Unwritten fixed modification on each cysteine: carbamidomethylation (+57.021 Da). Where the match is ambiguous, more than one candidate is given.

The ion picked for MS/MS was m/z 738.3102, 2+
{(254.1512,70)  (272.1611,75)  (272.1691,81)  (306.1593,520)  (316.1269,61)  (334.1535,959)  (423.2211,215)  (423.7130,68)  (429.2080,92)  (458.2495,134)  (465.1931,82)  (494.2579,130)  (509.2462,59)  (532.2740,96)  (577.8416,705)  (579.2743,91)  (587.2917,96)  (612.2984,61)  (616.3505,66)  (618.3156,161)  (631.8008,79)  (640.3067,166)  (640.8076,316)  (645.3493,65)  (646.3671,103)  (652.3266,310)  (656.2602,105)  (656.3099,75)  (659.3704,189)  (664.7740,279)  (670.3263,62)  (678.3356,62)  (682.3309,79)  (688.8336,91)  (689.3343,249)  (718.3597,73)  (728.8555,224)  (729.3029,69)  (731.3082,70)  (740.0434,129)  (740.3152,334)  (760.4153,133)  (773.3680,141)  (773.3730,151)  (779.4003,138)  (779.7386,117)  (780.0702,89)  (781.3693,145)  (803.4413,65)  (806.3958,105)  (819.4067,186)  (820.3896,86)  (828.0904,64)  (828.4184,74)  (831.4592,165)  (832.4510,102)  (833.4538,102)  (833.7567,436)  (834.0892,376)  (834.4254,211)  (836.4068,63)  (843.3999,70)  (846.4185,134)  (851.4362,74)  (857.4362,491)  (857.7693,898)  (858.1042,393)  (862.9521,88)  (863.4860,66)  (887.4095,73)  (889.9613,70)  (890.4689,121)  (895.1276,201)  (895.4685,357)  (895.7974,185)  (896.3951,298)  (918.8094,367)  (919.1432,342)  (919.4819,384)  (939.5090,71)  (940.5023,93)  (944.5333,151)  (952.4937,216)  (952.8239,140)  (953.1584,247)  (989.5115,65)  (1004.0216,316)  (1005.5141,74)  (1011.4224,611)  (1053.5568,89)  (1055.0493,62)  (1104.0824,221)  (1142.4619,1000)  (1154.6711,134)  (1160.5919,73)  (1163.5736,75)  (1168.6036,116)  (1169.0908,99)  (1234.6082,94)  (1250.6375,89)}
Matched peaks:
m/z 306.1593: a2+
m/z 334.1535: b2+
m/z 423.2211: y3+
m/z 465.1931: b3+
m/z 656.2602: y11-NH3++
m/z 664.7740: y11++
m/z 729.3029: precursor-H2O++
m/z 1011.4224: y9+
m/z 1142.4619: y10+
Peptide: FWMEDESAGFEK (confidence 0.85)
Mods: none
Cleavages seen: 4 of 11
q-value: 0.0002
Precursor neutral mass: 1474.606 Da
Probably co-isolated: WELLQQVDTSTR [z=2] - b2+ 316.1269, b3+ 429.2080, y5+ 579.2743, y6+ 678.3356, y7+ 806.3958

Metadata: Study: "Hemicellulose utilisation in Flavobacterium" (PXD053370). In terms of species, the sample is from Flavobacterium sp. F52. Experimental condition: material: whole cells; medium: minimal A medium with glucose. Peptides were produced with trypsin as the protease. MS instrument: Orbitrap Fusion.